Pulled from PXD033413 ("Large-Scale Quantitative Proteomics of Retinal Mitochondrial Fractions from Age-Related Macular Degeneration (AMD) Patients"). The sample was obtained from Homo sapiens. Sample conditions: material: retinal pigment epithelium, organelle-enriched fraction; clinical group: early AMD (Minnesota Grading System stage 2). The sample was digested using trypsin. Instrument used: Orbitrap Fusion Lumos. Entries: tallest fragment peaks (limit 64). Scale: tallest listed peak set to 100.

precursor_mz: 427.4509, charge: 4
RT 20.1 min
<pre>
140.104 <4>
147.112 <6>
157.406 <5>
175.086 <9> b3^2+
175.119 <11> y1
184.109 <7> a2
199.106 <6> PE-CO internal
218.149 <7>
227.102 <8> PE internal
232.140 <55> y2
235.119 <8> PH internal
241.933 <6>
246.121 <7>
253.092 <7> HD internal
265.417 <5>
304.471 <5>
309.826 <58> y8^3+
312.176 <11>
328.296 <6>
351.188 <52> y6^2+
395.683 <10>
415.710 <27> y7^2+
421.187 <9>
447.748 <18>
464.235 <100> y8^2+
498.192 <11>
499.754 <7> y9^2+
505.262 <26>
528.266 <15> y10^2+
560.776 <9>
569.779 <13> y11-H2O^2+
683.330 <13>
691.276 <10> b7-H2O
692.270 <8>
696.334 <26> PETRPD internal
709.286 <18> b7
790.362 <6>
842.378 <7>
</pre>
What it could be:
1) NPHDSTGAPETRPDGR 99%
PTMs: none
Chemical formula: C68H107N25O27
Monoisotopic mass: 1705.7768 Da
Precursor error: -1.4 ppm
Bonds covered: 8 of 15
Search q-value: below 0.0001
Source protein: Succinate dehydrogenase assembly factor 1, mitochondrial (SDHAF1, A6NFY7)
Precursor neutral mass: 1705.774 Da
Order taken from the database: N1-H3, D4-T6, T11-D14